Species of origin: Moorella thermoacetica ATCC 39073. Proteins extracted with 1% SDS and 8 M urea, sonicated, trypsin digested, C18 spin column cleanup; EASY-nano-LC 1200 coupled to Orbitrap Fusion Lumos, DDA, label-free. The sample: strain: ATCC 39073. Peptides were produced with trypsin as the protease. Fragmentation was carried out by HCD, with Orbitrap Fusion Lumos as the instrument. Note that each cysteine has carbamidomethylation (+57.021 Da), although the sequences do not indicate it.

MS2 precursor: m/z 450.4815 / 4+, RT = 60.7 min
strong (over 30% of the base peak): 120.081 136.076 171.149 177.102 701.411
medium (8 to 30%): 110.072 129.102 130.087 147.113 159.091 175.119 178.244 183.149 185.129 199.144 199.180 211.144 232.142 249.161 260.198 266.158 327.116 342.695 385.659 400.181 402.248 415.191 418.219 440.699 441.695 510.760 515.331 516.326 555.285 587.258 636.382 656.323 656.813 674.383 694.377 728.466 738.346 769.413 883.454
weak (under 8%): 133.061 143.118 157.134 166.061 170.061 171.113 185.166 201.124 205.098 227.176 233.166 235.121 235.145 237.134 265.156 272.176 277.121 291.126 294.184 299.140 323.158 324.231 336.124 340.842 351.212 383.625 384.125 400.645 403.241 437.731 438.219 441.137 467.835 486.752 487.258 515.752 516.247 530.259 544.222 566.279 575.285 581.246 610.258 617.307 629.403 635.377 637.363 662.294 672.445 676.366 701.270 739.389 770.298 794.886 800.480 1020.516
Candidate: PLLYYEHNITHWGR
Estimated probability: 0.99
Modified residues: none
Calculated mass: 1797.8951 Da
Share of listed intensity explained: 30%
Backbone bonds with an ion: 12 of 13
Protein: Flavin reductase-like, FMN-binding protein (Moth_2205, Q2RGE5)
Location: 149-162
Organism: Moorella thermoacetica
Observed mass: 1797.897 Da
Fragment assignments:
* 175.12 = y(1)
* 232.14 = y(2)
* 418.22 = y(3)
* 555.29 = y(4)
* 656.32 = y(5)
* 769.41 = y(6)
* 883.45 = y(7)
* 1020.52 = y(8)
* 510.76 = y(8)++
* 340.84 = y(8)+++
* 575.29 = y(9)++
* 656.81 = y(10)++
* 438.22 = y(10)+++
* 738.35 = y(11)++
* 794.89 = y(12)++
* 530.26 = y(12)+++
* 211.14 = b(2)
* 324.23 = b(3)
* 515.75 = b(8)++
* 566.28 = y(9)-H2O++
* 183.15 = a(2)
* 110.07 = H immonium
* 136.08 = Y immonium
* 159.09 = W immonium